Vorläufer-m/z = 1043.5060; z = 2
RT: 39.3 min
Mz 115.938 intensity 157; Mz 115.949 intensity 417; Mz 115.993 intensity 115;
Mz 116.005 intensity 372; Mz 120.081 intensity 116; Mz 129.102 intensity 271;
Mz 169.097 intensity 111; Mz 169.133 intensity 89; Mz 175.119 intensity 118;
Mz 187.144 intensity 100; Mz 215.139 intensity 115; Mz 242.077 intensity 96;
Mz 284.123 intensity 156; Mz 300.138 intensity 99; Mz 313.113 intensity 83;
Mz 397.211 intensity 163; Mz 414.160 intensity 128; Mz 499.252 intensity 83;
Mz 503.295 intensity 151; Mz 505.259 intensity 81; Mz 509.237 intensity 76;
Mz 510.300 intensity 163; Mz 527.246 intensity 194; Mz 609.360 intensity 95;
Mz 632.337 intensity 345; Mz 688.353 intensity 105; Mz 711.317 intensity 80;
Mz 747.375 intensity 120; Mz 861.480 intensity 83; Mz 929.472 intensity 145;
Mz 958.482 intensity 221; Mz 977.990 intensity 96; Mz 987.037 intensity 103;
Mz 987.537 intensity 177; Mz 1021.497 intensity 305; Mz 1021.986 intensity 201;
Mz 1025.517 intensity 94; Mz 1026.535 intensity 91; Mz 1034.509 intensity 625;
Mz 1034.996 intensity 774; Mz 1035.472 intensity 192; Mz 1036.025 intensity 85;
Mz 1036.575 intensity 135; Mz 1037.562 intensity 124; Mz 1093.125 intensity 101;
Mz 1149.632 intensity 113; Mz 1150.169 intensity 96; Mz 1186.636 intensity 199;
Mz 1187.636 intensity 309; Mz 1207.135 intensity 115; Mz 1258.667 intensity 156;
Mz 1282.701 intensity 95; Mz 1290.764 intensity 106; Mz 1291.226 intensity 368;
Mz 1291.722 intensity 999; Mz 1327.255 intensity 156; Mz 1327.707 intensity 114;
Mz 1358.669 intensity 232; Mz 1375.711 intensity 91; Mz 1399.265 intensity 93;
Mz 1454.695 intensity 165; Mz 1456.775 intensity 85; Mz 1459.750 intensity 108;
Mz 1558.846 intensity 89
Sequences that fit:
1. MPAYFTPEFVRDEIASGR	90%
Molecular formula: C94H140N24O28S
Calculated monoisotopic mass: 2084.9990 Da
Precursor mass error: -0.7 ppm
Matched intensity: 29%
Cleavages seen: 8 of 17
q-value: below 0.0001
Source protein: Phosphomethylpyrimidine synthase (thiC, B2UN46)
Position in protein: 198-215
Species: Akkermansia muciniphila
Stretches of unproven order: Y4-T6, P7-R11, I14-G17
Peak identities: y1 175.119 | y5 503.295 | y6 632.337 | y7 747.375 | y12 1375.711 | y12^2 688.353 | y16^2 929.472 | y17^2 977.990 | b3 300.138 | b6 711.317 | b12 1454.695 | y12-NH3 1358.669 | parent-H2O^2 1034.509 | parent-NH3^2 1034.996 | int(YFTP) 509.237 | imm. F 120.081

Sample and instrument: Sample source (organism): Akkermansia muciniphila ATCC BAA-835. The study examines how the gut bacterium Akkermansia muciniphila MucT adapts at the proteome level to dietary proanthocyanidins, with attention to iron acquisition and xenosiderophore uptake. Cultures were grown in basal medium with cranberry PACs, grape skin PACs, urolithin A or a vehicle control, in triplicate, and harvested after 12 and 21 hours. Digestion protease: trypsin. Acquisition: HCD on Orbitrap Exploris 480.